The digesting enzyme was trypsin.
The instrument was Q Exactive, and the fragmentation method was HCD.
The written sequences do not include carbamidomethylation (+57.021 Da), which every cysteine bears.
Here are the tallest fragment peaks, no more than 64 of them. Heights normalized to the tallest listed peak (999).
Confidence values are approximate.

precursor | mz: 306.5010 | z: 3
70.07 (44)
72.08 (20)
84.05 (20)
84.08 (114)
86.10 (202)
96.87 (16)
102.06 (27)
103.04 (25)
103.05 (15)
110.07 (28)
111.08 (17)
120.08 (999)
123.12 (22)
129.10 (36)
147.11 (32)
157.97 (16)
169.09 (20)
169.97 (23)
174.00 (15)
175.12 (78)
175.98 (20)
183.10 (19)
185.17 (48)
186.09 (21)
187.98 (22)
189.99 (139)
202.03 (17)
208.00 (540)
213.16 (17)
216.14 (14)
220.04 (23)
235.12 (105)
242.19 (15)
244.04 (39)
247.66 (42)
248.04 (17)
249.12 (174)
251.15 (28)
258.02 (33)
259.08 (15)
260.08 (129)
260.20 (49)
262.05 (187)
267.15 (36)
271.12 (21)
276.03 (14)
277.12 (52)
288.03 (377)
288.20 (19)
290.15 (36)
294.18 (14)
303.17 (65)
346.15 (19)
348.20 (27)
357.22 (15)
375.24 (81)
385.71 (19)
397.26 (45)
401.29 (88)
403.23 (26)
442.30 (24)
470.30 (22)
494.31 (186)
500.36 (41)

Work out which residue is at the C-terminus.
K, that is, lysine.

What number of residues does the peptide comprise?
It contains 7 residues.

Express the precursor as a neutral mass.
Computed: 916.481 Da. Method: (m/z − 1.00728) × 3.

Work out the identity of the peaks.
70.07 = P immonium; 84.05 = E-H2O immonium; 84.08 = K-NH3 immonium; 86.10 = L/I immonium; 102.06 = E immonium; 110.07 = H immonium; 120.08 = F immonium; 129.10 = y1-H2O+; 147.11 = y1+; 242.19 = y2-H2O+; 247.66 = y4++; 260.20 = y2+; 267.15 = a2+; 303.17 = y5-H2O++; 348.20 = int. PHL; 385.71 = y6++; 397.26 = y3+; 494.31 = y4+

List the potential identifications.
FFEPHLK
Posterior probability: 0.95

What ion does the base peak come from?
It is F immonium at m/z 120.08: the immonium ion of phenylalanine.

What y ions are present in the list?
y1, y2, y3, y4 and y6.